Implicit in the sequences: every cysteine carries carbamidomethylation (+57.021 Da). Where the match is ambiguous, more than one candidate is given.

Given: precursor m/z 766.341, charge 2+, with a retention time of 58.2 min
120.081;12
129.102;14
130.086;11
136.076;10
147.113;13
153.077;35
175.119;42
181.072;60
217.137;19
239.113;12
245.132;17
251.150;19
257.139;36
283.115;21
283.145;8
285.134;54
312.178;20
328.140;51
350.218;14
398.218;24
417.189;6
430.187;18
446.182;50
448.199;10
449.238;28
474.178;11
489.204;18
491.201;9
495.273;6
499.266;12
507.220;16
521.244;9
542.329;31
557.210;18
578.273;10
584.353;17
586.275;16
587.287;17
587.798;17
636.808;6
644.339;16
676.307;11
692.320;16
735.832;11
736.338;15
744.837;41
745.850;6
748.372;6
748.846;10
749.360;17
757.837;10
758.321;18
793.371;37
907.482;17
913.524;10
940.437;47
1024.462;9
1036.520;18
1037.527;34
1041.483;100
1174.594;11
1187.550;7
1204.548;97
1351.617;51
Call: [Carbamyl]-HFYTFTNEHHR - 99%
Modifications: carbamylation on the N-terminus
Explained intensity: 46%
Bonds covered: 10 of 10
Protein's organism: Homo sapiens
Order not fixed by the main ion series: none
Fragment assignments:
175.119 → y1
312.178 → y2
449.238 → y3
578.273 → y4
692.320 → y5
793.371 → y6
940.437 → y7
1041.483 → y8
521.244 → y8++
1204.548 → y9
1351.617 → y10
676.307 → y10++
181.072 → b1
328.140 → b2
491.201 → b3
1024.462 → y8-NH3
153.077 → a1
757.837 → prec-NH3++
120.081 → immonium F
136.076 → immonium Y

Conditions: Sample species: Homo sapiens. Conditions of this sample: run type: fraction series; strain: HEK293; material: cells; dose: 250 µg peptide; fraction: 06. Protease for the digest: trypsin. The experiment used HCD for fragmentation.